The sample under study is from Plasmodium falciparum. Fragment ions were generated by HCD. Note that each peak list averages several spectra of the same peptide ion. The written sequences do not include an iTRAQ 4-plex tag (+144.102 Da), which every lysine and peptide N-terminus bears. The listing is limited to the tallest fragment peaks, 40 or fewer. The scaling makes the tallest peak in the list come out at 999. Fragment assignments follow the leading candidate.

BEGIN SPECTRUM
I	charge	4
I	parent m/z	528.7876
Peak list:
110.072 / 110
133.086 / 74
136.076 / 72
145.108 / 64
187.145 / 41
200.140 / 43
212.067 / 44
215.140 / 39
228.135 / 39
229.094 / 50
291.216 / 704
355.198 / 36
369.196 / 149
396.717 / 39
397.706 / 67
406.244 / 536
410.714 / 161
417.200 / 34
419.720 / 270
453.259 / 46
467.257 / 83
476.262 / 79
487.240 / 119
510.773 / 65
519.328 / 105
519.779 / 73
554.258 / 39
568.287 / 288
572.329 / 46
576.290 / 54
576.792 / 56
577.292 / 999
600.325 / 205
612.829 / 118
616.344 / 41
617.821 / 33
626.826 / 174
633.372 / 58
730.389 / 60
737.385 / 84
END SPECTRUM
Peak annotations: y_1 +K = 291.22 | y_2 +D = 406.24 | y_3 +I = 519.33 | y_4 +N = 633.37 | b_3 +NNN = 487.24 | b_4 +I = 600.33 | b_5 +H = 737.39 | b_5++ = 369.20 | b_6++ +T = 419.72 | b_7++ +L = 476.26 | b_8++ +S = 519.78 | b_9++ +D = 577.29 | b_10++ +V = 626.83 | y_4-NH3 = 616.34 | y_5-NH3 = 730.39 | b_6-H2O++ = 410.71 | b_7-H2O++ = 467.26 | b_8-H2O++ = 510.77 | b_9-H2O++ = 568.29 | b_10-H2O++ = 617.82 | a_4 = 572.33 | int(TL-CO) = 187.15 | int(NI-CO) = 200.14 | int(TL) = 215.14 | int(NI) = 228.14 | int(NN) = 229.09 | int(TLSD) = 417.20 | imm H = 110.07 | cleaved tag = 145.11
First choice: NNNIHTLSDVLNNIDK [near certain]
Molecular formula: C84[13C]6H150N26[15N]2O30; Calculated monoisotopic mass: 2111.1215 Da; Share of listed intensity explained: 88%; Cleavages seen: 12 of 15